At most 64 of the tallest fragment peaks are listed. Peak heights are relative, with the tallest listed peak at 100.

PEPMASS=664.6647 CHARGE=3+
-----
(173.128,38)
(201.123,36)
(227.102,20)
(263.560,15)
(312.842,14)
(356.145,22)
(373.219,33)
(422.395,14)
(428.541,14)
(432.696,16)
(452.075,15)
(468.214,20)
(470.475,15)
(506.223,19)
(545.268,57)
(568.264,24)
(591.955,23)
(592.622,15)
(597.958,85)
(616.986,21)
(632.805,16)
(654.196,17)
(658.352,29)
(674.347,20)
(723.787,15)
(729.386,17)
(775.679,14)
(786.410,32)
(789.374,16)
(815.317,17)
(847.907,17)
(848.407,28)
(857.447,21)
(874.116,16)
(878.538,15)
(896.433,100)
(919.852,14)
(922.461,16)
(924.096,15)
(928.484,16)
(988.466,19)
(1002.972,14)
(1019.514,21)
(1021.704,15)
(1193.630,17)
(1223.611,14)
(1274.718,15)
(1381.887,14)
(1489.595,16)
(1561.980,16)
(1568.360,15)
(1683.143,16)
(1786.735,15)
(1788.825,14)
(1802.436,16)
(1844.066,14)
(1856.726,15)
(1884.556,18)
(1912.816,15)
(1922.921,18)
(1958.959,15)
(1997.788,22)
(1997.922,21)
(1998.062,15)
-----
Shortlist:
* VTPEEAAAHSAAAGALGDTPR [confident, 99%]
Formula: C83H134N26O31
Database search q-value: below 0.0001
Protein match: Thioredoxin domain-containing protein (CHLRE_02g094100v5, A8I9L1)
Residues: 18-38
Protein's organism: Chlamydomonas reinhardtii
Order taken from the database: V1-T2, E4-A8, H9-A11, G17-D18, T19-R21
Peak annotations:
896.433,y19++
597.958,y19+++
545.268,y5
173.128,a2
201.123,b2
373.219,y3
786.410,y8
658.352,y6
848.407,y18++ iso1
356.145,internal PEE
857.447,y9
674.347,y15-H2O++
847.907,y18++
729.386,y7
928.484,y10
1223.611,y13

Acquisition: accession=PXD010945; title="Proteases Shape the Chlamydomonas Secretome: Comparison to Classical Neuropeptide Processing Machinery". The specimen is from Chlamydomonas reinhardtii. Sample details: material: soluble secretome of mating gametes; extract: SDS-PAGE gel slice, tryptic digest. The protease used was trypsin. Acquired on Orbitrap Fusion.